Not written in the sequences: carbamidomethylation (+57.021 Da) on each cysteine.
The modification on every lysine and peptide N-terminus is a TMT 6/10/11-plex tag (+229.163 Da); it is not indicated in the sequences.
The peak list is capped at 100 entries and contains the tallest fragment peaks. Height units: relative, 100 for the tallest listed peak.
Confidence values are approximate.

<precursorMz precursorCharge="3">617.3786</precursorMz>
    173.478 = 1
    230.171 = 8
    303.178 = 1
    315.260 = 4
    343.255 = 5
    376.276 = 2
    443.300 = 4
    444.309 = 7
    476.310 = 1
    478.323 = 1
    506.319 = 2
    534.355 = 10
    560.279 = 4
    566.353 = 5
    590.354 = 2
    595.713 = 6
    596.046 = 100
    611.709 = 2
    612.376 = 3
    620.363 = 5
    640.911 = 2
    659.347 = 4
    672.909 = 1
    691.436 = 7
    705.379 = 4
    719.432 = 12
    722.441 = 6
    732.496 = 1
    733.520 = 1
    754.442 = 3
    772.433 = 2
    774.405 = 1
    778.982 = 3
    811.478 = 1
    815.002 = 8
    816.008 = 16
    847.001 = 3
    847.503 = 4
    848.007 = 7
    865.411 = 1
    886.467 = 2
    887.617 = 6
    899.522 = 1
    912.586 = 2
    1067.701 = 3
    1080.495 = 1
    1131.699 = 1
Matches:
1) IYGGVPM[+15.9949]PGKK [very high]
Modified residues: oxidation on M7 | Chemical formula: C77[13C]12H147N16[15N]3O20S | Bonds covered: 6 of 10 | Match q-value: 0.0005 | Source protein: Fungal lipase-type domain-containing protein (CHLRE_09g390615v5, A0A2K3DE56) | Position in protein: 283-293 | Species: Chlamydomonas reinhardtii | Neutral mass: 1849.114 Da
Ions assigned:
- cleaved tag, 230.171
- a1, 315.260
- b1, 343.255
- y1, 376.276
- y4 2+, 444.309
- a2, 478.323
- b2, 506.319
- y6-CH4SO 2+, 534.355
- y6 2+, 566.353
- precursor-CH4SO 3+, 596.046
- precursor-NH3 3+, 611.709
- b4, 620.363
- y9-CH4SO 2+, 640.911
- y9 2+, 672.909
- a5, 691.436
- b5, 719.432
- y10-CH4SO 2+, 722.441
- y10 2+, 754.442
- y4, 887.617
- b7-CH4SO, 899.522
- y6-CH4SO, 1067.701
- y6, 1131.699
Likely co-fragmented peptide: FVNDCTNLVQEQR, 3+, precursor 617.98. Ions: y2 303.178, b2 476.310, y4 560.279, b3 590.354, y5 659.347, b4 705.379, y6 772.433, b5 865.411, b7 1080.495

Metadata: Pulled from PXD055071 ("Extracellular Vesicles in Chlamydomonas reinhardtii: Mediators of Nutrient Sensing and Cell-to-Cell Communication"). Taxon: Chlamydomonas reinhardtii. Sample details: material: extracellular vesicles from culture medium. For digestion, trypsin was used. The fragmentation method was HCD, and the measurements were made on Orbitrap Fusion.